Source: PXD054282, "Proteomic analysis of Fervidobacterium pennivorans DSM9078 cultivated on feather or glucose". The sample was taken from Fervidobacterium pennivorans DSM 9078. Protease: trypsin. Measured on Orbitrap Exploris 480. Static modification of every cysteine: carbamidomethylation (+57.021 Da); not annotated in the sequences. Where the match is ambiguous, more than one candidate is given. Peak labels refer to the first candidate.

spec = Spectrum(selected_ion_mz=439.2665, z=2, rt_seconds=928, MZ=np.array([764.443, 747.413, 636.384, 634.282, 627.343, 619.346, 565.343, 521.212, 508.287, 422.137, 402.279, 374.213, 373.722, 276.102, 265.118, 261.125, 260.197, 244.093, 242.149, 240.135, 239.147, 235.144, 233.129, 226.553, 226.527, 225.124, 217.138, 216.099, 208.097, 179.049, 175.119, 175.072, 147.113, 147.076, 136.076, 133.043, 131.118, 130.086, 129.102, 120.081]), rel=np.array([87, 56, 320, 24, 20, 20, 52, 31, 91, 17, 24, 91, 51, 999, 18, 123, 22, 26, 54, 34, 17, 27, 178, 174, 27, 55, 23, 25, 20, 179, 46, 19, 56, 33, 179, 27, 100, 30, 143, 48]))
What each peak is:
| m/z | ion |
|---|---|
| 147.113 | y1 |
| 402.279 | y3 |
| 565.343 | y4 |
| 636.384 | y5 |
| 764.443 | y6 |
| 242.149 | b2 |
| 129.102 | y1-H2O |
| 130.086 | y1-NH3 |
| 619.346 | y5-NH3 |
| 747.413 | y6-NH3 |
| 374.213 | y6-NH3^2 |
| 225.124 | b2-NH3 |
| 136.076 | immonium Y |
Sequence: IQAYVRK (very high)
Intensity explained: 33% | Backbone bonds with an ion: 5 of 6 | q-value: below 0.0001 | Taxon: Fervidobacterium pennivorans | Neutral mass: 876.518 Da | Order not fixed by the main ion series: V5-R6